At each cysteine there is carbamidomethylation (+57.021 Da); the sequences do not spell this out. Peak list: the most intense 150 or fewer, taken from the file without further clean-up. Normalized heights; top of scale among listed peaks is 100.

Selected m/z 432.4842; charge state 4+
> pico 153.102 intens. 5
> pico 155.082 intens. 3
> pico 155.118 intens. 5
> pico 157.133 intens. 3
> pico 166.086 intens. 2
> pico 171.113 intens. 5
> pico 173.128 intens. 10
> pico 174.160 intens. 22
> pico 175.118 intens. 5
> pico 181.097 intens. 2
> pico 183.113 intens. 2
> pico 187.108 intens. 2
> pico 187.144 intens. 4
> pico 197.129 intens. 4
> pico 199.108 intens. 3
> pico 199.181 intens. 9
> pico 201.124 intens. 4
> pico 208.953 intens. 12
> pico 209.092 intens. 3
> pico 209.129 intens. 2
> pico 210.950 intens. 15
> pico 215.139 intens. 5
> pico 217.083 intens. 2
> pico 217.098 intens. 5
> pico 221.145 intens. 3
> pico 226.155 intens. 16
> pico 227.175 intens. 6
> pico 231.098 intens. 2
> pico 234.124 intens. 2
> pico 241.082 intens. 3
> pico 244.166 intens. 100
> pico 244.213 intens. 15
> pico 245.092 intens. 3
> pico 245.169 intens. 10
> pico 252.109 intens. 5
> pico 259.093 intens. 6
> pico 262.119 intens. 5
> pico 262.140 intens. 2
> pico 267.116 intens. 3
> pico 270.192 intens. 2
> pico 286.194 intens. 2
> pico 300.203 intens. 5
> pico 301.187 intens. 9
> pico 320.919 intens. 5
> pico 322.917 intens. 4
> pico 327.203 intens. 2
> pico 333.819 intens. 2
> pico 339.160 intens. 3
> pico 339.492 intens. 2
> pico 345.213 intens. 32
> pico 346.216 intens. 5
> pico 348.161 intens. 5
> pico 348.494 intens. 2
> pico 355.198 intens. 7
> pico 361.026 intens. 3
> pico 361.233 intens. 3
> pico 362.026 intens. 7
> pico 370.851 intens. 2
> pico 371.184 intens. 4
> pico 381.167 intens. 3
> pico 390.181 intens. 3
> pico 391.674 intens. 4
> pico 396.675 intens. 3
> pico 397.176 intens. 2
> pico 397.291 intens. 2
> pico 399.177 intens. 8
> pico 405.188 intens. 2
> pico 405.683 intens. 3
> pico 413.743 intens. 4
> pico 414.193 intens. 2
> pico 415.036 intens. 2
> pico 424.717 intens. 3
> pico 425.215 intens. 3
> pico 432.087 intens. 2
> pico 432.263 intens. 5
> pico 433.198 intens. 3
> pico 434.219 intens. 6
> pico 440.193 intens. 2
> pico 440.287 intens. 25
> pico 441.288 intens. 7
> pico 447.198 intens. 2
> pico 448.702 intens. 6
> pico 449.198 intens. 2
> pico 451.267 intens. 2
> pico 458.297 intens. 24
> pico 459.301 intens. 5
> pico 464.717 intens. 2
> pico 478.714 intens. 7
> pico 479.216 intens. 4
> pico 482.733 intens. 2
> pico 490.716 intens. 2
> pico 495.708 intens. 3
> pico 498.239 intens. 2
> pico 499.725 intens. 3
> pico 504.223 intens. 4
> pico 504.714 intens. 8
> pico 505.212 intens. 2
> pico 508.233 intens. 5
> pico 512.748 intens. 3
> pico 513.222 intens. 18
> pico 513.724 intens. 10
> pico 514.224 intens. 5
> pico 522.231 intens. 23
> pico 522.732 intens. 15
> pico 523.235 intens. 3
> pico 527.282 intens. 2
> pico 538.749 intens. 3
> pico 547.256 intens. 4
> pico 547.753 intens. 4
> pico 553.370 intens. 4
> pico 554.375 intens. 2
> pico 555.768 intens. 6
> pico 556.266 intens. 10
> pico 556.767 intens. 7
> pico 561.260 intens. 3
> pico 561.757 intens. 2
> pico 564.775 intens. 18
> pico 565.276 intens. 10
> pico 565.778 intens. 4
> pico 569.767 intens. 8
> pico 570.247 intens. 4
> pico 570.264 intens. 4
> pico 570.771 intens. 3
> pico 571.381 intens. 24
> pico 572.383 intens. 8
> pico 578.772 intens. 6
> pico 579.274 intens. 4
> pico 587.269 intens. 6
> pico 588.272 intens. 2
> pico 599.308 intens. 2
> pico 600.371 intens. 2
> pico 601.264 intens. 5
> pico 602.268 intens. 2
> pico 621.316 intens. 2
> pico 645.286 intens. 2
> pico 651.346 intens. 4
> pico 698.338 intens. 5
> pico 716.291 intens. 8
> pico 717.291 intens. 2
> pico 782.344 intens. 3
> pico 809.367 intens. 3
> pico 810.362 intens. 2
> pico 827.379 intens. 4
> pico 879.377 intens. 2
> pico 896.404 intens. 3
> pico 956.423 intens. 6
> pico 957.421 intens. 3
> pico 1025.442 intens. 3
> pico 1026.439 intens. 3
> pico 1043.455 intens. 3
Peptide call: FNHNGKEESILLTPK, confident, 99%
PTMs: none | Elemental formula: C77H123N21O24 | Theoretical neutral mass: 1725.9050 Da | Share of listed intensity explained: 56% | Backbone bonds with an ion: 13 of 14 | Precursor neutral mass: 1725.908 Da
Peak assignments: 244.166 y2, 345.213 y3, 458.297 y4, 571.381 y5, 286.194 y5(2+), 527.282 y14(3+), 262.119 b2, 399.177 b3, 513.222 b4, 570.247 b5, 698.338 b6, 827.379 b7, 414.193 b7(2+), 956.423 b8, 478.714 b8(2+), 1043.455 b9, 522.231 b9(2+), 578.772 b10(2+), 226.155 y2-H2O, 327.203 y3-H2O, 440.287 y4-H2O, 553.370 y5-H2O, 245.092 b2-NH3, 381.167 b3-H2O, 809.367 b7-H2O, 405.188 b7-H2O(2+), 405.683 b7-NH3(2+), 1025.442 b9-H2O, 569.767 b10-H2O(2+), 234.124 a2, 371.184 a3, 171.113 internal-TP-CO, 173.128 internal-SI-CO, 181.097 internal-TP-H2O, 183.113 internal-SI-H2O, 187.144 internal-LT-CO, 197.129 internal-LT-H2O, 199.108 internal-TP, 199.181 internal-IL-CO, 201.124 internal-SI, 215.139 internal-LT, 217.083 internal-ES, 227.175 internal-IL, 231.098 internal-EE-CO, 241.082 internal-EE-H2O, 252.109 internal-NH, 259.093 internal-EE, 245.169 y2 iso1, 346.216 y3 iso1, 441.288 y4-H2O iso1, 459.301 y4 iso1, 479.216 b8(2+) iso1, 514.224 b4 iso1, 522.732 b9(2+) iso1, 523.235 b9(2+) iso2, 554.375 y5-H2O iso1, 570.264 b10-H2O(2+) iso1, 570.771 b10-H2O(2+) iso2, 572.383 y5 iso1, 579.274 b10(2+) iso1, 957.421 b8 iso1, 1026.439 b9-H2O iso1

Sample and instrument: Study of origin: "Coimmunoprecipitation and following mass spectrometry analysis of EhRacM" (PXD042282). Organism of origin: Entamoeba histolytica HM-1:IMSS. Recorded for this sample: strain: HM-1:IMSS; material: trophozoites; genotype: HA-EhRacM overexpression; treatment: DSP crosslinking; medium: BIS medium; extract: anti-HA co-immunoprecipitation eluate. The digest was prepared with trypsin. Instrument | Orbitrap Fusion Lumos.